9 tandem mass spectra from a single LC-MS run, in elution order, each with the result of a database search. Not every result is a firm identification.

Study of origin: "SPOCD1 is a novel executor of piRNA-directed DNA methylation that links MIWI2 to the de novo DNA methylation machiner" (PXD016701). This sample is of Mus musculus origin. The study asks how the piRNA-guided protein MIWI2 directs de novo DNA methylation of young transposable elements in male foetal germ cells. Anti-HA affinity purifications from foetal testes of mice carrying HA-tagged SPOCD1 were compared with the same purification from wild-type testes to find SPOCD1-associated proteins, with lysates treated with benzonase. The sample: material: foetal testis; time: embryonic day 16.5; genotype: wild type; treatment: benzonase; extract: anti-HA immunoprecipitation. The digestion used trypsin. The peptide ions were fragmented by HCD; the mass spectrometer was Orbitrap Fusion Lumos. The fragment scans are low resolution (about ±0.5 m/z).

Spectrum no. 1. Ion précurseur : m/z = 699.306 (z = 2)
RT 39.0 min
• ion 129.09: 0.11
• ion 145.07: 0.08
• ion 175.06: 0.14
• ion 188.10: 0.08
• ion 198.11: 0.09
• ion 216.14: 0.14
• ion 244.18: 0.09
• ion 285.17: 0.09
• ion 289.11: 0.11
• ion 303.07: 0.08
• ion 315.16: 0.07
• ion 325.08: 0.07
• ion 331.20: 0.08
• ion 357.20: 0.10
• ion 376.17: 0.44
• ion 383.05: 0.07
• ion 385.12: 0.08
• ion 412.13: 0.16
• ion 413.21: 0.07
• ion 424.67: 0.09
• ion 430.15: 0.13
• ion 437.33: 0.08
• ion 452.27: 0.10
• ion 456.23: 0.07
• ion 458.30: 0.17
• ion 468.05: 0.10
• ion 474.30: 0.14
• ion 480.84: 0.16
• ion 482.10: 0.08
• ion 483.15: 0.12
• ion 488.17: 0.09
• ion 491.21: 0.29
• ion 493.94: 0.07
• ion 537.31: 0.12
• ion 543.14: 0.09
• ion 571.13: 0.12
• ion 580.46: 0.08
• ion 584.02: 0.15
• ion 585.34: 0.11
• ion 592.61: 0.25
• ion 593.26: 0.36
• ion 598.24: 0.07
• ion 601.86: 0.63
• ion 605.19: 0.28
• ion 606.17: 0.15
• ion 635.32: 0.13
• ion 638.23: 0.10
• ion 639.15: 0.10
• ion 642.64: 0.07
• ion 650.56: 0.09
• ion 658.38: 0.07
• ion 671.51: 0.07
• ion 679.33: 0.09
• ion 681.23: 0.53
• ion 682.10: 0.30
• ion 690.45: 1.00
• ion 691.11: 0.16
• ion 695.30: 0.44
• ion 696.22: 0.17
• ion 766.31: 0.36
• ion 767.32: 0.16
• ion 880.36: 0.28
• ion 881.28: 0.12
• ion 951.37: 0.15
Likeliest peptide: QSSGSANAGFN(deam)SNR
Posterior probability: 0.98
PTMs: deamidation on N11; Share of listed intensity explained: 42%; Cleavages seen: 12 of 13; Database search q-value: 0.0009
Identified fragments: 175.06 y1, 289.11 y2, 376.17 y3, 491.21 y4, 638.23 y5, 695.30 y6, 766.31 y7, 880.36 y8, 951.37 y9, 635.32 y13^2, 216.14 b2, 303.07 b3, 198.11 b2-H2O, 285.17 b3-H2O, 430.15 b5-NH3, 188.10 a2, 690.45 prec-H2O^2, 696.22 y6+i, 767.32 y7+i, 881.28 y8+i

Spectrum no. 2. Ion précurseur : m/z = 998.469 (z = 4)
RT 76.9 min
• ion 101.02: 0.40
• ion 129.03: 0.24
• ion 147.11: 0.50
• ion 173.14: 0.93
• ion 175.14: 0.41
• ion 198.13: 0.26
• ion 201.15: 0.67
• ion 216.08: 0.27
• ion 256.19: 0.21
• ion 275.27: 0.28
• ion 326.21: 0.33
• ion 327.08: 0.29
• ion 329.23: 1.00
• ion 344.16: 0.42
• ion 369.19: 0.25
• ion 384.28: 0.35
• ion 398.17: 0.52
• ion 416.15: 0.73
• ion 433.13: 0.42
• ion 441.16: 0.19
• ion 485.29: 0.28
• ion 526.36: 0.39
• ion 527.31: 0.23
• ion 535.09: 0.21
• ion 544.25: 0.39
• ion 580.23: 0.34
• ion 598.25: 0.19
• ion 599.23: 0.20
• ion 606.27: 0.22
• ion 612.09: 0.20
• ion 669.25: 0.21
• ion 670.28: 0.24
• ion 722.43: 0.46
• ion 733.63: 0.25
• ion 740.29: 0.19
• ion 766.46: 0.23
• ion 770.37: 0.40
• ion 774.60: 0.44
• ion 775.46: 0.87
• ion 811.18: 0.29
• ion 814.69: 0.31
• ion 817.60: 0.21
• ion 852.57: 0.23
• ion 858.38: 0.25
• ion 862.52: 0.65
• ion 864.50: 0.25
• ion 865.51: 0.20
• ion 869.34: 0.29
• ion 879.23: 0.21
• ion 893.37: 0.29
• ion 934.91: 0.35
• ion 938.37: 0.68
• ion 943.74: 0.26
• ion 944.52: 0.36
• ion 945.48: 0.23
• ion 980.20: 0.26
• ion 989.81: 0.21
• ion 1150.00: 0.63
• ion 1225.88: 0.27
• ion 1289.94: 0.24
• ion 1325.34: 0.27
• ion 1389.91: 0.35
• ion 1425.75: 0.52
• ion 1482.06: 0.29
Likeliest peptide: SLQSQPGTQTLAEAEDGPPTKQVC(cam)EDSLETEKMEQK isolated at M+1
Posterior probability: 0.80
Also possible: SLQSQPGTQTLAEAEDGPPTKQ(deam)VC(cam)EDSLETEKMEQK, probability 0.05
Identified fragments for the first candidate: 147.11 y1, 275.27 y2, 893.37 y7, 612.09 y10^2, 669.25 y11^2, 1289.94 y22^2, 1325.34 y23^2, 1389.91 y24^2, 1482.06 y26^2, 201.15 b2, 329.23 b3, 416.15 b4, 544.25 b5, 398.17 b4-H2O, 173.14 a2, 129.03 y1-H2O or y2-H2O^2

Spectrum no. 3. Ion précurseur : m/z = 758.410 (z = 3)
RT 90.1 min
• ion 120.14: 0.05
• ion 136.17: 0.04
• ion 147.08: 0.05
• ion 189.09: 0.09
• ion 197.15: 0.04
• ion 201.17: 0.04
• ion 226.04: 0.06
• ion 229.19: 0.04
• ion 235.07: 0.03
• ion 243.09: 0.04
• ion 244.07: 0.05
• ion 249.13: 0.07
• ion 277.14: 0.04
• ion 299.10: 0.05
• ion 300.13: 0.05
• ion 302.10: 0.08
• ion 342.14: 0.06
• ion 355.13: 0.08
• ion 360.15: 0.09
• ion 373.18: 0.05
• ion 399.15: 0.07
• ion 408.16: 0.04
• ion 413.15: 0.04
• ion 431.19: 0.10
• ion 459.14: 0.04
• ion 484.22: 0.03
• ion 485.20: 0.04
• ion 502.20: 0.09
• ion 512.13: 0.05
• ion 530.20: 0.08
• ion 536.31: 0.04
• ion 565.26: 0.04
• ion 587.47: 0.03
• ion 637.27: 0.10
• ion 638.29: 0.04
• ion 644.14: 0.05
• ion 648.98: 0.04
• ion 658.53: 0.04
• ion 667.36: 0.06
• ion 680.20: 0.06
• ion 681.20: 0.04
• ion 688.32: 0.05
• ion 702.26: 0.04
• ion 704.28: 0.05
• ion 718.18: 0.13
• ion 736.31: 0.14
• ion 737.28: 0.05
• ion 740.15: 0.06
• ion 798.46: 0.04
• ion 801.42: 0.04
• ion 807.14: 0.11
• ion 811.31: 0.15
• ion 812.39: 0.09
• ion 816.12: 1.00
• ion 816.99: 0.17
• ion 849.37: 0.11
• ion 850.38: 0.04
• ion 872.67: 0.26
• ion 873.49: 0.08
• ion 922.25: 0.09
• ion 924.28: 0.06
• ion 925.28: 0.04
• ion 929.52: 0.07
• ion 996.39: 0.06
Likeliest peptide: MGLEVIPVTSTTN(deam)KITVQQGR
Posterior probability: 0.90
PTMs: deamidation on N13; Share of listed intensity explained: 48%; Cleavages seen: 11 of 20; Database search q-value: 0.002
Identified fragments: 360.15 y3, 688.32 y6, 801.42 y7, 929.52 y8, 667.36 y12^2, 718.18 y13^2, 816.12 y15^2, 872.67 y16^2, 922.25 y17^2, 189.09 b2, 302.10 b3, 431.19 b4, 530.20 b5, 342.14 y3-H2O, 807.14 y15-H2O^2, 413.15 b4-H2O, 502.20 a5

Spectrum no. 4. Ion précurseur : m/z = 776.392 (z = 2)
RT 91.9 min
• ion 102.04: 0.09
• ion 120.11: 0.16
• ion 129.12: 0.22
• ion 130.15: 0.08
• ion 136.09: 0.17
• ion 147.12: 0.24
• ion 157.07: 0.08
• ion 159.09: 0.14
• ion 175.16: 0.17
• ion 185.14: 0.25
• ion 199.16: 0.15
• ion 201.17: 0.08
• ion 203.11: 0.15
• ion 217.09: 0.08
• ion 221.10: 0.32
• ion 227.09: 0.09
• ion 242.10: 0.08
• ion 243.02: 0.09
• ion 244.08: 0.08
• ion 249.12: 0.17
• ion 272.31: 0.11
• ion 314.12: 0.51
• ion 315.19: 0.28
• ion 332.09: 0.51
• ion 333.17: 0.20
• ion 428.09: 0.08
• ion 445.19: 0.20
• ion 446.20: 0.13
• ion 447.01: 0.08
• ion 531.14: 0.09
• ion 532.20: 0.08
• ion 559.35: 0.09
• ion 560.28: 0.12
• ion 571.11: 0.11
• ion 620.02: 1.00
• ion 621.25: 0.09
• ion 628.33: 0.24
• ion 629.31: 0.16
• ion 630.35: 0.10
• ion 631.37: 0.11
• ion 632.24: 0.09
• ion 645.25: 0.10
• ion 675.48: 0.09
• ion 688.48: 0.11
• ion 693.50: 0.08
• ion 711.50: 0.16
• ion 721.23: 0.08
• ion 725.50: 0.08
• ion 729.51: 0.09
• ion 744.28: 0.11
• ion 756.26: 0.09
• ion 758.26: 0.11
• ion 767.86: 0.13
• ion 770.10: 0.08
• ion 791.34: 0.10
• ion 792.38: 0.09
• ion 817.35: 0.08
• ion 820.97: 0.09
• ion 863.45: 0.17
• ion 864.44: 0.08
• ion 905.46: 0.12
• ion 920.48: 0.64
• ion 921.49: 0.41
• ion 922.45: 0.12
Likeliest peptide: DSELWGSTQTLSVK isolated at M+1
Posterior probability: 0.99
PTMs: none; Share of listed intensity explained: 37%; Cleavages seen: 8 of 13; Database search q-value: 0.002
Identified fragments: 147.12 y1, 333.17 y3, 675.48 y6, 863.45 y8, 920.48 y9, 203.11 b2, 332.09 b3, 445.19 b4, 631.37 b5, 129.12 y1-H2O, 185.14 b2-H2O, 314.12 b3-H2O, 159.09 immonium W, 864.44 y8+i, 921.49 y9+i

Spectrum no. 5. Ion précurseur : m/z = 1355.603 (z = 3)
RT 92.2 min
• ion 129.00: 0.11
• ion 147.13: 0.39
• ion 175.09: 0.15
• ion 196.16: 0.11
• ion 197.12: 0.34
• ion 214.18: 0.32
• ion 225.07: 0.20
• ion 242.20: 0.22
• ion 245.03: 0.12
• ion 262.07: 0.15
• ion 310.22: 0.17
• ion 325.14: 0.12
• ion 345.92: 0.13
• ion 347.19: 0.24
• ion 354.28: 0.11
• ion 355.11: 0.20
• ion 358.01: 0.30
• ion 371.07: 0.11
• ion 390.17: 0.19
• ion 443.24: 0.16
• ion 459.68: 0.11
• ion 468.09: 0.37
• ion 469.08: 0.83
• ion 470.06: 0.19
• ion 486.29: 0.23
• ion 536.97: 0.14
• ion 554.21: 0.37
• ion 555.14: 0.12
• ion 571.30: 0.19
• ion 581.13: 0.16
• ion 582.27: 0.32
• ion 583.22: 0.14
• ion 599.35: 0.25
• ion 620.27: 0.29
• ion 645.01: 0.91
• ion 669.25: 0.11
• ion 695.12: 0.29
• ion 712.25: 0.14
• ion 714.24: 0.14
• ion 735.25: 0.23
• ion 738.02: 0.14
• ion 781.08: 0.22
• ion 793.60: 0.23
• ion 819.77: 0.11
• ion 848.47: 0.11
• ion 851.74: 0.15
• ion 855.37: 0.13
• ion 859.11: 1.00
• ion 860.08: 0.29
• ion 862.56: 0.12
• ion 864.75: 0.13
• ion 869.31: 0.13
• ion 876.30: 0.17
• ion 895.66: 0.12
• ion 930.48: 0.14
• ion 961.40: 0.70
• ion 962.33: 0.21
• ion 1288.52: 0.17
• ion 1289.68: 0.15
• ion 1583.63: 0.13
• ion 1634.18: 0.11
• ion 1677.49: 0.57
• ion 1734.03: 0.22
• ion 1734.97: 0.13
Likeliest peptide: QLEDILSTYC(cam)VDNNQGGPAEEGAQGEPTEPEDTEKSR isolated at M+1
Posterior probability: 0.70
Also possible: QLEDILSTYC(cam)VDNN(deam)QGGPAEEGAQGEPTEPEDTEKSR, probability 0.10; QLEDILSTYC(cam)VDN(deam)NQGGPAEEGAQGEPTEPEDTEKSR, probability 0.05
Identified fragments for the first candidate: 175.09 y1, 262.07 y2, 390.17 y3, 620.27 y5, 735.25 y6, 961.40 y8, 1288.52 y11, 645.01 y11^2, 738.02 y13^2, 930.48 y17^2, 242.20 b2, 371.07 b3, 486.29 b4, 599.35 b5, 712.25 b6, 245.03 y2-NH3, 225.07 b2-NH3, 468.09 b4-H2O, 469.08 b4-NH3, 582.27 b5-NH3, 214.18 a2, 571.30 a5, 470.06 b4-NH3+i, 583.22 b5-NH3+i, 962.33 y8+i, 1289.68 y11+i

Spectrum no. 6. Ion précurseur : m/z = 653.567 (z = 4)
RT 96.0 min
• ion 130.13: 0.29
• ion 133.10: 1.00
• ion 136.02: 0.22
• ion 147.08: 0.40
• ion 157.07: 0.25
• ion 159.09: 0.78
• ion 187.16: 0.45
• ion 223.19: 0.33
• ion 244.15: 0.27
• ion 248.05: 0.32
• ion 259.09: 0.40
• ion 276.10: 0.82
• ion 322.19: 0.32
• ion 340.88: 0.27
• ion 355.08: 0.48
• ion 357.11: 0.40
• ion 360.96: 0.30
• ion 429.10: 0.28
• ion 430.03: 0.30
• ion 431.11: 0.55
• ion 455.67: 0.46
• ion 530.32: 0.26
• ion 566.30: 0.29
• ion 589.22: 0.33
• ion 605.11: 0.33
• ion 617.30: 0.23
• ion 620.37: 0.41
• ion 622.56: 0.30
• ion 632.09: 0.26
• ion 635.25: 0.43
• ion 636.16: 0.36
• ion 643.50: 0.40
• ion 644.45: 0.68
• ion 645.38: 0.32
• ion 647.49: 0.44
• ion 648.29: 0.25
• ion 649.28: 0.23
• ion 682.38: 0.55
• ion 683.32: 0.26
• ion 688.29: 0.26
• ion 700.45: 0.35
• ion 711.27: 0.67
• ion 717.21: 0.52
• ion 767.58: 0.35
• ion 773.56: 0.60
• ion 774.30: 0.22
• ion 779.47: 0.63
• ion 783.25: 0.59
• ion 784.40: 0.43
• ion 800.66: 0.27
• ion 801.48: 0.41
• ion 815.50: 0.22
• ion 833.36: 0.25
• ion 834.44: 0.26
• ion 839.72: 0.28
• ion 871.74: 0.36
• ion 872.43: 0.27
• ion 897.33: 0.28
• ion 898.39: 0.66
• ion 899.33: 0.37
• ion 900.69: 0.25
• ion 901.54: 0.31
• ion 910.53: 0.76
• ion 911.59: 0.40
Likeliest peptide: DC(cam)WSTC(cam)SLSHDIHTPINVQVLK isolated at M+1
Posterior probability: 0.99
PTMs: carbamidomethylation on C2 and carbamidomethylation on C6; Share of listed intensity explained: 23%; Cleavages seen: 8 of 21; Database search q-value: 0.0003
Identified fragments: 147.08 y1, 244.15 y4^2, 700.45 y6, 910.53 y8, 688.29 y18^3, 717.21 y19^3, 276.10 b2, 897.33 b7, 130.13 y1-NH3, 248.05 a2, 800.66 b13^2 or y14^2, 159.09 immonium W, 911.59 y8+i

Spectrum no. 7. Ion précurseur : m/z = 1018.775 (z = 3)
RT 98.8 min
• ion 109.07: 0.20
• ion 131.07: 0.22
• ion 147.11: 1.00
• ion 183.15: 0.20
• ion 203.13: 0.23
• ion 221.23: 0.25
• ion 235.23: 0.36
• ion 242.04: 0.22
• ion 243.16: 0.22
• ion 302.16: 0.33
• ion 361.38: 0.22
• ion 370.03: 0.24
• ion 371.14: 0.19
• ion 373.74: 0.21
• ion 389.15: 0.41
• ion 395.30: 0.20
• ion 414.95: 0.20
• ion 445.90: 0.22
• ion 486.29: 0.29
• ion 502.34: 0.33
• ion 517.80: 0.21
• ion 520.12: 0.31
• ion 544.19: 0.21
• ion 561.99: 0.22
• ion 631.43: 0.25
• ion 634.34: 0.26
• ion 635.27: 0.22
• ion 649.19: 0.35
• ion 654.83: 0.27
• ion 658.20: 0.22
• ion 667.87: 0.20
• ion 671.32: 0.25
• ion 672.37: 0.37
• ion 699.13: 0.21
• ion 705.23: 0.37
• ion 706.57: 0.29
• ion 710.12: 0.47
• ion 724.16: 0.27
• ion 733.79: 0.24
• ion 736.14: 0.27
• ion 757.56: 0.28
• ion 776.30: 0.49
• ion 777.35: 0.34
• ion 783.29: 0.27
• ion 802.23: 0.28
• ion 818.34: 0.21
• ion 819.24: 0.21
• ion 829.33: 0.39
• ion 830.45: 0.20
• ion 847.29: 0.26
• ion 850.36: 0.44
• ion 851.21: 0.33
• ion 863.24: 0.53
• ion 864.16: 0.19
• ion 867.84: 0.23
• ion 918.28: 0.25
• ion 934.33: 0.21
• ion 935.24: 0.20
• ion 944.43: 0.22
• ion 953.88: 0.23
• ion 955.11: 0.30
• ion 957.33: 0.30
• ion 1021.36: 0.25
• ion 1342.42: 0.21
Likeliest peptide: GSDELFSTC(cam)VSNGPFIM(ox)SSSASAANGNDSK isolated at M+1
Posterior probability: 0.98
PTMs: carbamidomethylation on C9 and oxidation on M17; Share of listed intensity explained: 37%; Cleavages seen: 15 of 29; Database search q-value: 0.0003
Identified fragments: 147.11 y1, 520.12 y5, 634.34 y6, 705.23 y7, 776.30 y8, 863.24 y9, 934.33 y10, 1021.36 y11, 1342.42 y14, 802.23 y16^2, 850.36 y17^2, 389.15 b4, 502.34 b5, 649.19 b6, 736.14 b7, 242.04 b3-H2O, 819.24 b8-H2O, 847.29 b16-H2O^2, 864.16 y9+i

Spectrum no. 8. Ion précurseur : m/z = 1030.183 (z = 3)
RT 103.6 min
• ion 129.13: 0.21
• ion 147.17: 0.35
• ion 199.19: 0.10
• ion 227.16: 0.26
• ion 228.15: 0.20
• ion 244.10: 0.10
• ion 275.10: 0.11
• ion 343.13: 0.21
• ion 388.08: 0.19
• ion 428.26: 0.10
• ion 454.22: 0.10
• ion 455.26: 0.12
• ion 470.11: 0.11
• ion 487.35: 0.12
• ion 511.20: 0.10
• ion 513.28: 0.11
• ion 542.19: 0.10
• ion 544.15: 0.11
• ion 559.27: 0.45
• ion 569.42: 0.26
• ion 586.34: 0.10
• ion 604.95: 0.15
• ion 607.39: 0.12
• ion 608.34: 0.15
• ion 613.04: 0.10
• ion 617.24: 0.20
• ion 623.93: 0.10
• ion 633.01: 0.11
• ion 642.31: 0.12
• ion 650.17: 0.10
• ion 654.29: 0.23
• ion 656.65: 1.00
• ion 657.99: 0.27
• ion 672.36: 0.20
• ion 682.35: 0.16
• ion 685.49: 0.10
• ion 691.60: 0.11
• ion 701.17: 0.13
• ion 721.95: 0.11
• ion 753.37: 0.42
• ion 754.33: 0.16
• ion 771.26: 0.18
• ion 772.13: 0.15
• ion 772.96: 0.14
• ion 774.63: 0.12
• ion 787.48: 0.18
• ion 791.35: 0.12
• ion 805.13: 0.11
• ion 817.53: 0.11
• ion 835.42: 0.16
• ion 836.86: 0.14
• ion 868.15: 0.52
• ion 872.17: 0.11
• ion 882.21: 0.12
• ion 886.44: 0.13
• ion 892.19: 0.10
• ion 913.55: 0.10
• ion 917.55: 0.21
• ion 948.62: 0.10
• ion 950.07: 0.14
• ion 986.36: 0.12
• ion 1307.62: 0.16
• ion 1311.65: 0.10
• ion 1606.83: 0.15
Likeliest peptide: GPSEFVSSPAGNTSVM(ox)LVPPASSTLVPNSNK isolated at M+1
Posterior probability: 0.85
PTMs: oxidation on M16; Share of listed intensity explained: 32%; Cleavages seen: 7 of 30; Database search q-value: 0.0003
Identified fragments: 147.17 y1, 559.27 y5, 771.26 y7, 1311.65 y13, 656.65 y13^2, 617.24 b6, 791.35 b8, 986.36 b20^2, 129.13 y1-H2O, 244.10 y2-NH3, 542.19 y5-NH3, 343.13 a4, 753.37 y7-H2O or y15-H2O^2

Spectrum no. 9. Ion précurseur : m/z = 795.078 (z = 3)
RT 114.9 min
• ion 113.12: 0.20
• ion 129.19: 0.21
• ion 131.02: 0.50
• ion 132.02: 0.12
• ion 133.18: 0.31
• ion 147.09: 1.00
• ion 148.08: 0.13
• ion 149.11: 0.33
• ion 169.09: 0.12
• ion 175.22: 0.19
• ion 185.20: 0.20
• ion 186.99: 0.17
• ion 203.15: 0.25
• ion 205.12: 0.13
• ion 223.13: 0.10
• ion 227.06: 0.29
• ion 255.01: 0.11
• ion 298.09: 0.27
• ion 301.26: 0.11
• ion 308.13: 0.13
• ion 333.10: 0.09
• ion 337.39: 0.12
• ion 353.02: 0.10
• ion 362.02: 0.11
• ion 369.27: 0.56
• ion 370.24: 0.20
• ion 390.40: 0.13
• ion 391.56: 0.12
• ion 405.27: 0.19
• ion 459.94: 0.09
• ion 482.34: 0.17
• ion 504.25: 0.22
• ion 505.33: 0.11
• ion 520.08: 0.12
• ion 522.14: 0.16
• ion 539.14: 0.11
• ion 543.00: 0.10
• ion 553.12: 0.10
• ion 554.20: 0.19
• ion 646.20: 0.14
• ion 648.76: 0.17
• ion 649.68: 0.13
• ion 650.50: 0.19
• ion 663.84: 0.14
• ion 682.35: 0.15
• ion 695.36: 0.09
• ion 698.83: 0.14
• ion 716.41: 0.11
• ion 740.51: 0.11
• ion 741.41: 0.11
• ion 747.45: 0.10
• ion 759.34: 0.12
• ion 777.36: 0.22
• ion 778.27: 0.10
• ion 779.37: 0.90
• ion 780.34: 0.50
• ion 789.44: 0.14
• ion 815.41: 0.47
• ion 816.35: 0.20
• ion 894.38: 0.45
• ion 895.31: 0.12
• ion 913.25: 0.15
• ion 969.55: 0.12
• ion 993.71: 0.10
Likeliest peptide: VPPPLPDVPGIC(cam)M(ox)VDPEALPPR isolated at M+1
Posterior probability: 0.98
PTMs: carbamidomethylation on C12 and oxidation on M13; Share of listed intensity explained: 36%; Cleavages seen: 10 of 21; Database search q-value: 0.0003
Identified fragments: 369.27 y3, 185.20 y3^2, 482.34 y4, 682.35 y6, 779.37 y7, 390.40 y7^2, 894.38 y8, 504.25 b5, 716.41 b7, 815.41 b8, 969.55 b10, 695.36 b13^2, 169.09 a2, 370.24 y3+i, 780.34 y7+i, 816.35 b8+i, 895.31 y8+i